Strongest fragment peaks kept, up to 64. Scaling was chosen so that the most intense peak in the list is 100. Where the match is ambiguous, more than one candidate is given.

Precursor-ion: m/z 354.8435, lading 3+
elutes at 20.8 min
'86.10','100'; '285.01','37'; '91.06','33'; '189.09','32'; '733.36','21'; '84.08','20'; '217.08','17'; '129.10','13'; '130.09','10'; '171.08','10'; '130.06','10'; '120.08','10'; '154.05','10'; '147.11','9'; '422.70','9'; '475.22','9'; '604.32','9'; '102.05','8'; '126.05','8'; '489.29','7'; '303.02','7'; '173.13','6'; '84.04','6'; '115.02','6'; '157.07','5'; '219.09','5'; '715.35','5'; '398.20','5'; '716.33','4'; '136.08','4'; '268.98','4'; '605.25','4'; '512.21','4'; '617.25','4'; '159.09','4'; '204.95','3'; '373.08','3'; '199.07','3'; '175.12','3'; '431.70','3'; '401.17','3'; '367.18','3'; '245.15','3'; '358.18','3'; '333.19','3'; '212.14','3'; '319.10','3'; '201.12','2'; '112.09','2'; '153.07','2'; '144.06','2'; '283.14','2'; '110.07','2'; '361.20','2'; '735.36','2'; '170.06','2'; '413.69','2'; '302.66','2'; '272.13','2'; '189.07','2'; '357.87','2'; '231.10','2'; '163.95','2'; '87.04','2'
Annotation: y1 +K at 147.11, y2 +W at 333.19, y3 +R at 489.29, y3++ at 245.15, y4 +D at 604.32, y4++ at 302.66, y5 +E at 733.36, y5++ at 367.18, y6++ +E at 431.70, y7++ +S at 475.22, b2 +LS at 201.12, y1-H2O at 129.10, y1-NH3 at 130.09, y5-H2O at 715.35, y5-NH3 at 716.33, y5-H2O++ at 358.18, y6-H2O++ at 422.70, a2 at 173.13, int(SE-CO) at 189.09, int(SE-H2O) at 199.07, int(SE) at 217.08, int(DR) at 272.13, int(EDR) at 401.17, E-H2O immonium at 84.04, K-NH3 immonium at 84.08, L/I immonium at 86.10, E immonium at 102.05, R-NH3 immonium at 112.09, W immonium at 159.09
Possible sequences:
  LSEEDRWK [very high, 99%]
Molecular formula: C46H71N13O16; Precursor mass error: -5.2 ppm; Bond coverage: 7 of 7; Protein's organism: Nitrospira moscoviensis; Precursor neutral mass: 1061.509 Da; Residues the ladder does not order: none

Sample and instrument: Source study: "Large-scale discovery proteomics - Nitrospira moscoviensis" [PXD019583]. Taxon: Nitrospira moscoviensis. Sample conditions: run type: fraction series; strain: M-1; genome: NZ_CP011801.1; material: cells; medium: NOB mineral salts medium with nitrite; setting: membrane bioreactor, steady state; extract: soluble protein fraction, high pH reversed-phase fractionated; fraction: high pH fraction 2. The digest was prepared with trypsin. MS used: Q Exactive.